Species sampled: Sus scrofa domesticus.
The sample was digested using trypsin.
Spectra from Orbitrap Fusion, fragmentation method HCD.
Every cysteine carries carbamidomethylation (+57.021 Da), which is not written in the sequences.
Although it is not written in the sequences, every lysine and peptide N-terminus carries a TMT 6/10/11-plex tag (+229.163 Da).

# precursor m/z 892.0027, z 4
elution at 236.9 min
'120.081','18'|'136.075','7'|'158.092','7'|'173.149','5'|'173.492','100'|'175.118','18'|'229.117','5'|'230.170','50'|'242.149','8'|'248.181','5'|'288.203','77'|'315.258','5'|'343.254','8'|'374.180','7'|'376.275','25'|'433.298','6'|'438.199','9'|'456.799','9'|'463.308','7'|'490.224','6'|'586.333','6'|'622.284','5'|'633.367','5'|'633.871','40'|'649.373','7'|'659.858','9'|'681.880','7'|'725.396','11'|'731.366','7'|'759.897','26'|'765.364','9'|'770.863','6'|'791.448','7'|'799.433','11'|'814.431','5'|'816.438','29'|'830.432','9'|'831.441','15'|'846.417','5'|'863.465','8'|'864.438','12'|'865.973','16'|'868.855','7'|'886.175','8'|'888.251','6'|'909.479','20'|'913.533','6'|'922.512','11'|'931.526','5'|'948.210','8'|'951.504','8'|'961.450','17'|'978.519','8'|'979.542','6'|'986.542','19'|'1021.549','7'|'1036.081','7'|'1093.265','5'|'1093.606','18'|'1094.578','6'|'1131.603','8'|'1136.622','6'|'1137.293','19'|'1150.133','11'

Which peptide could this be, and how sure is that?
* IENMEDKAELVLQVIDKPSPPQDIR: 0.99

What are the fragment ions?
y2: 288.203
tag ion: 230.170
y9^2+: 633.871
b10^2+: 816.438
b9^2+: 759.897
y8: 909.479
b13^2+: 986.542
y1: 175.118
b23^3+ iso1: 1093.606
b6: 961.450
b11^2+: 865.973
b16^2+: 1150.133
b12^2+: 922.512
y6: 725.396
int(PPQD): 438.199
b7^2+: 659.858
int(LQ): 242.149
b1: 343.254
b17^3+: 886.175
y19^3+: 868.855
y1-NH3: 158.092
b14^2+: 1036.081
b3: 586.333
a1: 315.258
b5: 846.417
b23^3+: 1093.265
int(PSPPQD): 622.284
int(ID): 229.117
Another precursor seems to contribute: TASEM[+15.9949]VLADDNFSTIVAAVEEGR, charge 3, m/z 890.77; its peaks: y4 490.224, y7 731.366, b5 765.364, y8 830.432, b6 864.438, y11 1131.603